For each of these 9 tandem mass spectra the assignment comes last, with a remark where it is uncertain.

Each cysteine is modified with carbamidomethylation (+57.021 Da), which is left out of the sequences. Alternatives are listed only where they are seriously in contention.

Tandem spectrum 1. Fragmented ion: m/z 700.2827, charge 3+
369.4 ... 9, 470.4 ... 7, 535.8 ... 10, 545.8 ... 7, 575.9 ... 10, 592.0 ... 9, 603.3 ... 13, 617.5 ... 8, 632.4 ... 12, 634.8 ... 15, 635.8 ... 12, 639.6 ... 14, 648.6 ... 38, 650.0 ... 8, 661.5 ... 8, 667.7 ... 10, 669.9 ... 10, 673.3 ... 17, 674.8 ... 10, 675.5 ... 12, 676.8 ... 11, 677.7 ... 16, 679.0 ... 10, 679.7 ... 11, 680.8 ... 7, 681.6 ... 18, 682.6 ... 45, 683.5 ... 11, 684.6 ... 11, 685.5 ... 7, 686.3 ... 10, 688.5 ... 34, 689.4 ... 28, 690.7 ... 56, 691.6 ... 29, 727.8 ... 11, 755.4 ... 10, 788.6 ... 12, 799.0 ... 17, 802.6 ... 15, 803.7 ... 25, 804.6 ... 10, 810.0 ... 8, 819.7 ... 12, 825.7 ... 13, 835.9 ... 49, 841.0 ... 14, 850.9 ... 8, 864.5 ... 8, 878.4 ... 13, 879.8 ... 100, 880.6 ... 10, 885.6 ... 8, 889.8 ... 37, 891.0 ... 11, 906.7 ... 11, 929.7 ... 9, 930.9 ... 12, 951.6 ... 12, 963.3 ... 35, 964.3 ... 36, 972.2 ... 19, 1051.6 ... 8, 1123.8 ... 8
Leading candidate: no reliable match

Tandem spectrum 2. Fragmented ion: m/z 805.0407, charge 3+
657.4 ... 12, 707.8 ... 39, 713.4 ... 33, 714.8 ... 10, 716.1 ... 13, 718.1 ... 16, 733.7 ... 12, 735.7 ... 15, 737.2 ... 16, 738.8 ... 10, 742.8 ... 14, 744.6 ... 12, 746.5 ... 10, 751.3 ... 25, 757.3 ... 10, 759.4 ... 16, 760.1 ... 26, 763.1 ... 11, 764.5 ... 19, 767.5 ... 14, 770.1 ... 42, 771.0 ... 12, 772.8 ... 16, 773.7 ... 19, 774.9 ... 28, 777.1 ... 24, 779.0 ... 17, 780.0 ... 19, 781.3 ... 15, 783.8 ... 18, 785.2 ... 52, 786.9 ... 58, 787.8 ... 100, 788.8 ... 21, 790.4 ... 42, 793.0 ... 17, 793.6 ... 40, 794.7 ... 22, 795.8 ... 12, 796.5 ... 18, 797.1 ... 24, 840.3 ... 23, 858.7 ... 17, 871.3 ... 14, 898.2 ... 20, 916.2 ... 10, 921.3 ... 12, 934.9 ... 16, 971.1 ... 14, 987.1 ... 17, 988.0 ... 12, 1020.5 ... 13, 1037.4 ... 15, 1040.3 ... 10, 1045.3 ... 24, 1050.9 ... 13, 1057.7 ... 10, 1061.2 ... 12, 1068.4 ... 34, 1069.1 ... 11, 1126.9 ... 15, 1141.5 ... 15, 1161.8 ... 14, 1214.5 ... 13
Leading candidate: no peptide assigned

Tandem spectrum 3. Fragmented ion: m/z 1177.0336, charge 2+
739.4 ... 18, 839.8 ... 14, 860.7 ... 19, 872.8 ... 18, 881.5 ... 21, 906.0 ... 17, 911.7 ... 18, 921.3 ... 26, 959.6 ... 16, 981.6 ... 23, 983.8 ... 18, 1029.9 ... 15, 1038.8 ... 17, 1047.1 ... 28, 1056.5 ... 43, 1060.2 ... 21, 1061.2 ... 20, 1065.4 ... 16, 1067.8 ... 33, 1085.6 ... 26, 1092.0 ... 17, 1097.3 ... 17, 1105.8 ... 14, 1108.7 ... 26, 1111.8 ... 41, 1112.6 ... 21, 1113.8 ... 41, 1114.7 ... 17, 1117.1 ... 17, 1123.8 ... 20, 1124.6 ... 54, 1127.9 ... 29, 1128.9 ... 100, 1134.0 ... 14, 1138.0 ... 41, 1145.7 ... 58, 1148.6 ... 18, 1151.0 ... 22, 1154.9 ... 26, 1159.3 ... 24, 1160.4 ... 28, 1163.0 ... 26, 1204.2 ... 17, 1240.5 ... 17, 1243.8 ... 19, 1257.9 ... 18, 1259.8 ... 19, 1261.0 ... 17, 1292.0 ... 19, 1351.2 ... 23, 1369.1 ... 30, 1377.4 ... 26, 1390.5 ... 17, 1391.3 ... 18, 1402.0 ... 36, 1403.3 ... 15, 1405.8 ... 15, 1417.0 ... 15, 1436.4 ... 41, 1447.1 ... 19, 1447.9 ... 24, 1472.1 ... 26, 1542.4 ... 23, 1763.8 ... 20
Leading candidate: none found

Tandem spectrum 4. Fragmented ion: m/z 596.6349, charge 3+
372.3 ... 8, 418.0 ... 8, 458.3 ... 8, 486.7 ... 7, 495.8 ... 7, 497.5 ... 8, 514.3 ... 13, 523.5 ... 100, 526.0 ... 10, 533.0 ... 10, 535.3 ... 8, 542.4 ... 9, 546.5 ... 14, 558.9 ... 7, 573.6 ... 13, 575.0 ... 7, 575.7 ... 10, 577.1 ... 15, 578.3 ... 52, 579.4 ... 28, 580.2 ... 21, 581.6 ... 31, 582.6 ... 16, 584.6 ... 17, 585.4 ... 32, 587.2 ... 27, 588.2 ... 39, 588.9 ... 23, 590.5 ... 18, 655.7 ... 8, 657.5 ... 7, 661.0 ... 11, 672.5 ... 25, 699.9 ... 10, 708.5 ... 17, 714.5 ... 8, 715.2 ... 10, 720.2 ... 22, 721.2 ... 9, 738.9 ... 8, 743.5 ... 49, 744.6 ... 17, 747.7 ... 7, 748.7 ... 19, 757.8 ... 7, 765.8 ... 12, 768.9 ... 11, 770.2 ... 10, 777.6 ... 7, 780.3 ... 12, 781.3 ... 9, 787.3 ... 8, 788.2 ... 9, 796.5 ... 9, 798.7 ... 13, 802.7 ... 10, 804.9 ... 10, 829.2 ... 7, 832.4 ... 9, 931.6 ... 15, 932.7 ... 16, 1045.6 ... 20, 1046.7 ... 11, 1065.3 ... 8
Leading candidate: none found

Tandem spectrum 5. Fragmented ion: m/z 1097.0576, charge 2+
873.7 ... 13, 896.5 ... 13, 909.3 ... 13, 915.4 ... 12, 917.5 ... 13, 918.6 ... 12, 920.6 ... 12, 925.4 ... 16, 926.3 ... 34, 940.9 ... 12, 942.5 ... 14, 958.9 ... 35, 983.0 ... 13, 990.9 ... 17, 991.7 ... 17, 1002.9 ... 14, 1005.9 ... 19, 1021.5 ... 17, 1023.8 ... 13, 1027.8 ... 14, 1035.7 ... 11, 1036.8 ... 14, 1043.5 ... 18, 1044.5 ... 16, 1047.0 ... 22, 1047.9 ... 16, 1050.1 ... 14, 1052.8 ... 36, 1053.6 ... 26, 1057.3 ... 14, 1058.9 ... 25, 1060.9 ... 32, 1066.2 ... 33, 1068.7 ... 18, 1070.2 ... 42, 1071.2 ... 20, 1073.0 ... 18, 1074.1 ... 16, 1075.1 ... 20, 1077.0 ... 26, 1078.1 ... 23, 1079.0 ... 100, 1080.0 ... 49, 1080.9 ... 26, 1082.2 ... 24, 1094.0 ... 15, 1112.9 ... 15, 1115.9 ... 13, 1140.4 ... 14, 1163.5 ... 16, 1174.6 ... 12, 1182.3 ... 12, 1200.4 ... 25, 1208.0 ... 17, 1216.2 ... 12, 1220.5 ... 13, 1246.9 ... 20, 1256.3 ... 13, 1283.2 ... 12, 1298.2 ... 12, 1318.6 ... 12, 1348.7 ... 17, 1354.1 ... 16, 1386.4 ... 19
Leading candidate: no confident match

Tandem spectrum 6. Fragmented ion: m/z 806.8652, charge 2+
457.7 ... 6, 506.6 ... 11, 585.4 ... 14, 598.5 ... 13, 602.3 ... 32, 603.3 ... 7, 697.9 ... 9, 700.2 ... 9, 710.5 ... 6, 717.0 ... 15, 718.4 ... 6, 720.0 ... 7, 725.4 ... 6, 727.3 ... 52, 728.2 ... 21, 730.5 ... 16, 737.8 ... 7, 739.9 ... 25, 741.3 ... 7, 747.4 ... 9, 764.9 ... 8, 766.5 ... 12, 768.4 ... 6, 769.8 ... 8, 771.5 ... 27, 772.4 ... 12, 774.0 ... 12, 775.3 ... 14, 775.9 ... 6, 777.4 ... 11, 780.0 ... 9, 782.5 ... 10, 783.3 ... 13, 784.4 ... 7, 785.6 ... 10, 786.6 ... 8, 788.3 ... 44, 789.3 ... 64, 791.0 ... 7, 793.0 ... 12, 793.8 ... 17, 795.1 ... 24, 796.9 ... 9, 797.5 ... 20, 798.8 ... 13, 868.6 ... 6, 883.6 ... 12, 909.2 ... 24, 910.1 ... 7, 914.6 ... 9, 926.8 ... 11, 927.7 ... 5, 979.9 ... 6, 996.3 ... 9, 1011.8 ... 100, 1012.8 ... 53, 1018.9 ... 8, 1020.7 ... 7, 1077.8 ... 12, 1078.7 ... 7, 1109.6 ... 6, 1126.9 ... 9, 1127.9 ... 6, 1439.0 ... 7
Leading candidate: WNDADPPSPSEEIR, probability 50%
Explained peaks:
1011.8	y9
1012.8	y9 M+1
602.3	b5
730.5	y6
585.4	b5-17
883.6	b8
506.6	y9^2+
1126.9	y10
914.6	y8
603.3	b5 M+1
1109.6	y10-17
1127.9	y10 M+1

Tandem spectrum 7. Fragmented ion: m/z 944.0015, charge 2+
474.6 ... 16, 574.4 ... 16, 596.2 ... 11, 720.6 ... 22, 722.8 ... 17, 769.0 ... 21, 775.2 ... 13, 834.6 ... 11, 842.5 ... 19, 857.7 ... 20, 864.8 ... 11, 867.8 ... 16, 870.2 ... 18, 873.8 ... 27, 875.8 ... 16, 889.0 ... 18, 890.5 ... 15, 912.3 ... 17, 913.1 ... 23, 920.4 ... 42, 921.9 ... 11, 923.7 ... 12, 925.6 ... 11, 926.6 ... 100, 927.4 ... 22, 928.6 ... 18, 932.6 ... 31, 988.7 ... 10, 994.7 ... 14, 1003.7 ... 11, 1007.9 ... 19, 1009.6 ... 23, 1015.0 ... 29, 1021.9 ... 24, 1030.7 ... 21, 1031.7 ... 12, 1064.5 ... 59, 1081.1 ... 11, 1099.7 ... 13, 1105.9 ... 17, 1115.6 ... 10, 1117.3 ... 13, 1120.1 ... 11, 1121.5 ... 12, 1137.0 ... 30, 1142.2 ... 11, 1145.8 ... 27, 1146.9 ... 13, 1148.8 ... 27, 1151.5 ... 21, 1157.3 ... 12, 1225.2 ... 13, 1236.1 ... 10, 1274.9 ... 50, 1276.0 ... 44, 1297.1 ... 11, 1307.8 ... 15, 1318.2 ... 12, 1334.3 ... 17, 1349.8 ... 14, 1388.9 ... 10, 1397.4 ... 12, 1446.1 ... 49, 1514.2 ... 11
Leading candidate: LSEIGLEDYFFVVLSR, probability 75%
Explained peaks:
1274.9	y10
1276.0	y10 M+1
1145.8	y9
720.6	y6
1030.7	y8
857.7	b8
867.8	y7
474.6	y4
1146.9	y9 M+1
1031.7	y8 M+1

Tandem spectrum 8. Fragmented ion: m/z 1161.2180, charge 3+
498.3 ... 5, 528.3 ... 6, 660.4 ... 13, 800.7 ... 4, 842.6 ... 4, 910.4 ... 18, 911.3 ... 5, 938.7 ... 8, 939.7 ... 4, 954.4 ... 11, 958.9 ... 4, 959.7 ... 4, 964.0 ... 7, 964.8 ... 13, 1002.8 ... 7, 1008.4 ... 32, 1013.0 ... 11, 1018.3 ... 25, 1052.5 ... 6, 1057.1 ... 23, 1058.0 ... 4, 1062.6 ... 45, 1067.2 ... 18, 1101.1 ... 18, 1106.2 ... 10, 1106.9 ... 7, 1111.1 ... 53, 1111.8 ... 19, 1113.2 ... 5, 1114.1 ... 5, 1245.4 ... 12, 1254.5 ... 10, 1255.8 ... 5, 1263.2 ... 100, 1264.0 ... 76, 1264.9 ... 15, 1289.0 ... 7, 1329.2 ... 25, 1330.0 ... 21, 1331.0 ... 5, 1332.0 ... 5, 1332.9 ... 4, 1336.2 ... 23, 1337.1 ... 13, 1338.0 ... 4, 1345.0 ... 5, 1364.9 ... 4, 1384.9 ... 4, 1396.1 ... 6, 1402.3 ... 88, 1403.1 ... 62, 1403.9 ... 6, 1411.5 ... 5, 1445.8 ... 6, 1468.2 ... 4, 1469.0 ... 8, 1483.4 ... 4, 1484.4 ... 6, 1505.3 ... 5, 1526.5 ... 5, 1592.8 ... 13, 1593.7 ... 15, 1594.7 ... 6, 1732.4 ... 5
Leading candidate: unknown

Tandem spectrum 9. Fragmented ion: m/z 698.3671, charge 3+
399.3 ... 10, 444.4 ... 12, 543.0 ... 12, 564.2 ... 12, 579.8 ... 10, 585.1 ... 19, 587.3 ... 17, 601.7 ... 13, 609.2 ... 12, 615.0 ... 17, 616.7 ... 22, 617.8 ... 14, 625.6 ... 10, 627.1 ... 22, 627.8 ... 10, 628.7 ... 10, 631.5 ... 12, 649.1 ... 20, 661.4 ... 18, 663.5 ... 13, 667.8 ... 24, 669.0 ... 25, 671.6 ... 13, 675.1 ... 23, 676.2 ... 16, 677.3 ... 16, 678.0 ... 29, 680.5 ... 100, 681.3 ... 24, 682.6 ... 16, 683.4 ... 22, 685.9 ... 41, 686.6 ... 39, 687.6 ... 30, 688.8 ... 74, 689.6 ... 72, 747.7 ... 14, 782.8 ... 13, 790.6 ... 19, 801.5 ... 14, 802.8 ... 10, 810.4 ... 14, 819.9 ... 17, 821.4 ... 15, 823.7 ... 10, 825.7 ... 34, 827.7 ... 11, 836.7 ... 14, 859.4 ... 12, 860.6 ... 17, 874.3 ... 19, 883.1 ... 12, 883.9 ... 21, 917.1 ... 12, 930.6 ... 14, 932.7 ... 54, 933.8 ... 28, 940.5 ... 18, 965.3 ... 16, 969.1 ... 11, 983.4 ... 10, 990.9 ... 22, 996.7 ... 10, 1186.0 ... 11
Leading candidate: no confident match

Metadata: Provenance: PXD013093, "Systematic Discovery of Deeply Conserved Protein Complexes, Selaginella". Sample from Selaginella moellendorffii. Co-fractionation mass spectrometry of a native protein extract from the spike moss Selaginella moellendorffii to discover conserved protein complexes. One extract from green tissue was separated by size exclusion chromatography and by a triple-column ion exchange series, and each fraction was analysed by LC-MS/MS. Proteolytic enzyme: trypsin. Acquisition instrument: Orbitrap Fusion Lumos. Low-resolution MS/MS; allow 0.5 m/z on fragment masses.